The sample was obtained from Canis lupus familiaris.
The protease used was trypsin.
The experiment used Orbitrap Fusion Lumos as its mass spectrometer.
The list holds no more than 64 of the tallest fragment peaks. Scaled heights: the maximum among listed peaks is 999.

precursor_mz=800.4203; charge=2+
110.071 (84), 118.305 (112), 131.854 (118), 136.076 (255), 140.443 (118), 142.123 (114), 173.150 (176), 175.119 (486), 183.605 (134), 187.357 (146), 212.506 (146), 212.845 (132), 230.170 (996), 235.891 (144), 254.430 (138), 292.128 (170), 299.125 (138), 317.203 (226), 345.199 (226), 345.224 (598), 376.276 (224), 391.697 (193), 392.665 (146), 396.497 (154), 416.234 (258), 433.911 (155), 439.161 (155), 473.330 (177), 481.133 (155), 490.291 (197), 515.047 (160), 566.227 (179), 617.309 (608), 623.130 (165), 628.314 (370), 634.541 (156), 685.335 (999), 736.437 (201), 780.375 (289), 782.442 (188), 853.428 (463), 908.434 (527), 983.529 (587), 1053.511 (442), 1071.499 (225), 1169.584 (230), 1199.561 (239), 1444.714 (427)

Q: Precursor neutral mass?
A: Computed: 1598.826 Da. Method: (m/z − 1.00728) × 2.

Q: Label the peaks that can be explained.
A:
175.119  y1 +R
983.529  y7
1169.584  y9 +AD
317.203  b1 +(tmt)-S
617.309  b4 +NAD
780.375  b5 +Y
908.434  b6 +Q
1071.499  b7 +Y
1199.561  b8 +Q
136.076  imm Y
230.170  cleaved tag

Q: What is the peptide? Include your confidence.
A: (tmt)-SNADYQYQLLR 99%